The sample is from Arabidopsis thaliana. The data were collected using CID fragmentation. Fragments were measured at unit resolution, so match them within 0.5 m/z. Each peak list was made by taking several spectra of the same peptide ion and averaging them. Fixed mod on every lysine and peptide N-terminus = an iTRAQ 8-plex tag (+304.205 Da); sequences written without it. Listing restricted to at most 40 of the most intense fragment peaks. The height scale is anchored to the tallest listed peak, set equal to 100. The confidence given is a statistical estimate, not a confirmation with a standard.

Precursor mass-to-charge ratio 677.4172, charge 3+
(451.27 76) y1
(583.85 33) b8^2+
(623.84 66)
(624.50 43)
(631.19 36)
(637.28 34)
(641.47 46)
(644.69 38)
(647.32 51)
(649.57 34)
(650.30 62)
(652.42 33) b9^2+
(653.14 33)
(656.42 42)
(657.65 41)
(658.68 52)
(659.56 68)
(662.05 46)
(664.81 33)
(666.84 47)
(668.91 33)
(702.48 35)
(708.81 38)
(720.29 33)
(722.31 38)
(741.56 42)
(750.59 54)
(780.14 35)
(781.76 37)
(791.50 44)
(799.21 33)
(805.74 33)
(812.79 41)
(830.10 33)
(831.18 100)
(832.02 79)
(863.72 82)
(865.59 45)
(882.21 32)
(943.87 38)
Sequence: LTLHGLVQHYIK
ID confidence: probable, 90%
PTMs: only the fixed ones
Elemental formula: C81[13C]14H156N24[15N]2O22
Monoisotopic mass: 2029.2298 Da
Bonds covered: 3 of 11
Residues the ladder does not order: L1-Q8, Y10-I11